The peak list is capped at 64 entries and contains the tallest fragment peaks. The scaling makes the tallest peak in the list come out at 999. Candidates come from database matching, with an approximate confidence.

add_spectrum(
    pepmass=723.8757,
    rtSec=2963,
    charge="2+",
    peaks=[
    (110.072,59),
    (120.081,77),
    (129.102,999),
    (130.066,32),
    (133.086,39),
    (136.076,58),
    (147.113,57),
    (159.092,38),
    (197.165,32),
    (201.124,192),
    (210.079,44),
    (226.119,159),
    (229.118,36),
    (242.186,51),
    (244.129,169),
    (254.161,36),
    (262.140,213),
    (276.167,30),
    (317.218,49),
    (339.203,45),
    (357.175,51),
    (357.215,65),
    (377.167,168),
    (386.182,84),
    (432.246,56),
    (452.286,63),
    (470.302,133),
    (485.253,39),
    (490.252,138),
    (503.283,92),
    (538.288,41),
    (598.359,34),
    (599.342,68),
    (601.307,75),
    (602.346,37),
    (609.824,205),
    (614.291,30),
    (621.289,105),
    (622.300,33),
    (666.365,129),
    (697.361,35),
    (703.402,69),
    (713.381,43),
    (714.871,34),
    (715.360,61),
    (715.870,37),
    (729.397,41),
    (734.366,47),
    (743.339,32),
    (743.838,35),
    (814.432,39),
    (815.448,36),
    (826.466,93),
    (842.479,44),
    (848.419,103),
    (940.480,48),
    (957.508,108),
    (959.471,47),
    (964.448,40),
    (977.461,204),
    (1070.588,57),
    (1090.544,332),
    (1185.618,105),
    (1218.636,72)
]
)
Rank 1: DIKLENLMLDKD [toss-up, 50%]; else DLKLENLMLDKD [toss-up, 50%]
The sequence fits with Ile and with Leu.
Annotated peaks, assuming the first:
- 201.124: a2
- 229.118: b2
- 242.186: int(IK)
- 244.129: y2-H2O
- 262.140: y2
- 339.203: b3-H2O
- 357.175: int(LEN)
- 357.215: b3
- 377.167: y3
- 452.286: b4-H2O
- 470.302: b4
- 490.252: y4
- 599.342: b5
- 601.307: y10-NH3++
- 609.824: y10++
- 621.289: y5
- 666.365: y11++
- 713.381: b6
- 714.871: prec-H2O++
- 715.360: prec-NH3++
- 826.466: b7
- 848.419: y7
- 940.480: b8-NH3
- 957.508: b8
- 977.461: y8
- 1070.588: b9
- 1090.544: y9
- 1185.618: b10
- 1218.636: y10

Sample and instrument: Source organism: Homo sapiens. Fragmentation by HCD.